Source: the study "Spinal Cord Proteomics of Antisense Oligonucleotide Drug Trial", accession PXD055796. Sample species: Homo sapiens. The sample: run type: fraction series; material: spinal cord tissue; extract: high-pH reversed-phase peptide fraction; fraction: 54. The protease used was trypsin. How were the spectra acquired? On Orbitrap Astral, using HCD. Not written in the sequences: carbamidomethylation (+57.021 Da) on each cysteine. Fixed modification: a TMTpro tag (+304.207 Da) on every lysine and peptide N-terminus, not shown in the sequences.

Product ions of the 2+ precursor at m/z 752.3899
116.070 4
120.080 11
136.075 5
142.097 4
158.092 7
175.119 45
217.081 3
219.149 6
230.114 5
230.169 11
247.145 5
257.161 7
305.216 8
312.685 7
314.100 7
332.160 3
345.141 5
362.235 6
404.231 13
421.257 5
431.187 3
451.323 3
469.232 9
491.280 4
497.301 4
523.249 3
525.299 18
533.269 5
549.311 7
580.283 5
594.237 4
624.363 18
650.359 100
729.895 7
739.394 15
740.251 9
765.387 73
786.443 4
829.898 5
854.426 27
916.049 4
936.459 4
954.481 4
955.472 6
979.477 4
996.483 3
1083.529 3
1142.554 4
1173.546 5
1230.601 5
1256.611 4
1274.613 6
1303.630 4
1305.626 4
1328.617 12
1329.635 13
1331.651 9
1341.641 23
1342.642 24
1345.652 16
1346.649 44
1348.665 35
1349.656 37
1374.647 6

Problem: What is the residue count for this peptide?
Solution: Residues: 10.

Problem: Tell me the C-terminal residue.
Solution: R = arginine.

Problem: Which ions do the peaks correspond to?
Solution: y(1)+ = 175.12 | y(3)+ = 421.26 | y(4)+ = 549.31 | y(5)+ = 650.36 | y(6)+ = 765.39 | y(8)+ = 979.48 | y(9)+ = 1142.55 | b(1)+ = 362.24 | b(2)+ = 525.30 | b(3)+ = 624.36 | b(4)+ = 739.39 | b(5)+ = 854.43 | b(6)+ = 955.47 | b(7)+ = 1083.53 | b(8)+ = 1230.60 | y(1)-NH3+ = 158.09 | y(2)-NH3+ = 257.16 | y(3)-NH3+ = 404.23 | a(2)+ = 497.30 | int DT = 217.08 | int FV-CO = 219.15 | int TQ = 230.11 | int FV = 247.15 | int DTQ = 345.14 | imm. F = 120.08 | imm. Y = 136.08 | tag ion = 305.22

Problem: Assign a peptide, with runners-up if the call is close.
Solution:
- GYVDDTQFVR | 99%